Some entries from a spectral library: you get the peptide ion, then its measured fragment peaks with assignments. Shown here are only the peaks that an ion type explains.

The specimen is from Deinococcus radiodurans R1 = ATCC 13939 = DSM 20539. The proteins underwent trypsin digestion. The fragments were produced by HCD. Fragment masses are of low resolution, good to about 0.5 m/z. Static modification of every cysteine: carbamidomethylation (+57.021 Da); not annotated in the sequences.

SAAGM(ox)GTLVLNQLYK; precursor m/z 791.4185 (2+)
* m/z: 147.18 | i: 22.1 | ion: y1
* m/z: 159.14 | i: 37.2 | ion: b2
* m/z: 230.22 | i: 21.5 | ion: b3
* m/z: 259.24 | i: 24.5 | ion: a4
* m/z: 551.24 | i: 23.8 | ion: y4
* m/z: 665.50 | i: 15.2 | ion: y5
* m/z: 778.64 | i: 100.0 | ion: y6
* m/z: 786.43 | i: 27.2 | ion: b9-H2O
* m/z: 877.65 | i: 22.2 | ion: y7
* m/z: 990.81 | i: 48.3 | ion: y8
* m/z: 1148.80 | i: 45.0 | ion: y10
Posterior probability: 99%

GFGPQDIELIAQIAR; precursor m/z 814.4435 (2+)
* m/z: 359.15 | i: 53.3 | ion: b4 or y3
* m/z: 393.22 | i: 29.9 | ion: y7++
* m/z: 558.37 | i: 100.0 | ion: y5
* m/z: 584.36 | i: 27.6 | ion: b6-H2O
* m/z: 671.55 | i: 46.5 | ion: y6
* m/z: 784.84 | i: 49.5 | ion: y7
* m/z: 913.77 | i: 91.4 | ion: y8
* m/z: 914.59 | i: 41.5 | ion: y8 isotope
* m/z: 1026.85 | i: 80.3 | ion: y9
* m/z: 1027.79 | i: 54.6 | ion: y9 isotope
* m/z: 1141.73 | i: 52.9 | ion: y10
Posterior probability: 99%

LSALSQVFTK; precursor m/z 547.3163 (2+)
* m/z: 120.18 | i: 85.2 | ion: Imm-F
* m/z: 129.10 | i: 42.7 | ion: y1-H2O
* m/z: 173.30 | i: 38.3 | ion: a2
* m/z: 183.27 | i: 75.3 | ion: b2-H2O
* m/z: 201.13 | i: 79.0 | ion: b2
* m/z: 230.24 | i: 36.5 | ion: y2-H2O
* m/z: 254.23 | i: 44.9 | ion: b3-H2O
* m/z: 355.35 | i: 32.9 | ion: y6++
* m/z: 357.29 | i: 44.6 | ion: a4
* m/z: 395.27 | i: 35.6 | ion: y3
* m/z: 681.45 | i: 30.3 | ion: b7-H2O
* m/z: 709.46 | i: 100.0 | ion: y6
* m/z: 822.55 | i: 69.2 | ion: y7
* m/z: 893.82 | i: 82.5 | ion: y8
* m/z: 980.66 | i: 32.7 | ion: y9
Posterior probability: 99%